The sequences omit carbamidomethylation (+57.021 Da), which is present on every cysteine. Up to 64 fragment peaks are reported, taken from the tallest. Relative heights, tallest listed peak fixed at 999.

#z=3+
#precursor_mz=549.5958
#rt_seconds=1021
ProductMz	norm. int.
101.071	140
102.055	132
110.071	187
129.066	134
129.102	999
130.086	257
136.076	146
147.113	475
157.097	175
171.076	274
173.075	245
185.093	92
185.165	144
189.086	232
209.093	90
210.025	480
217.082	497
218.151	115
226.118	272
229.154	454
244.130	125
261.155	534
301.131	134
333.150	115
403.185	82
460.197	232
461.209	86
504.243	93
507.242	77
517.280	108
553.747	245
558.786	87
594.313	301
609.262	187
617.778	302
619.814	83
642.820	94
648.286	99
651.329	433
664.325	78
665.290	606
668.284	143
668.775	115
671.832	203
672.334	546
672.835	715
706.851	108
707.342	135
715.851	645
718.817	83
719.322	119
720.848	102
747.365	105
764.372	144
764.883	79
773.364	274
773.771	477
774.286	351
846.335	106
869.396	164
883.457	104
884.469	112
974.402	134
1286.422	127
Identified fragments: 102.055 = imm. E, 129.102 = y1-H2O, 130.086 = y1-NH3, 147.113 = y1, 189.086 = a2, 217.082 = b2, 218.151 = y2, 594.313 = y12(2+), 642.820 = y13-NH3(2+), 651.329 = y13(2+), 672.334 = y7-H2O, 706.851 = y14-H2O(2+), 707.342 = y14-NH3(2+), 715.851 = y14(2+), 747.365 = y8, 764.372 = y15-H2O(2+), 773.364 = y15(2+)
Suggested sequence: TDENGNRLGESANAAK [probable]
Mods: none | Calculated monoisotopic mass: 1645.7656 Da | Share of listed intensity explained: 37% | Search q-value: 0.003 | Protein: Sideroflexin-1 (SFXN1, Q9H9B4) | Residues: 208-223 | Observed mass: 1645.766 Da | Residues whose order the peaks leave open: G5-L8, G9-A14

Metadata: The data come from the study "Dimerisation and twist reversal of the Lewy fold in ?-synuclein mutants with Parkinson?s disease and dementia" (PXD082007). organism=Homo sapiens. Experimental condition: material: brain; extract: sarkosyl-insoluble fraction; method: label-free LC-MS/MS, Q Exactive Plus. Digestion enzyme: trypsin. Peptides were fragmented with HCD.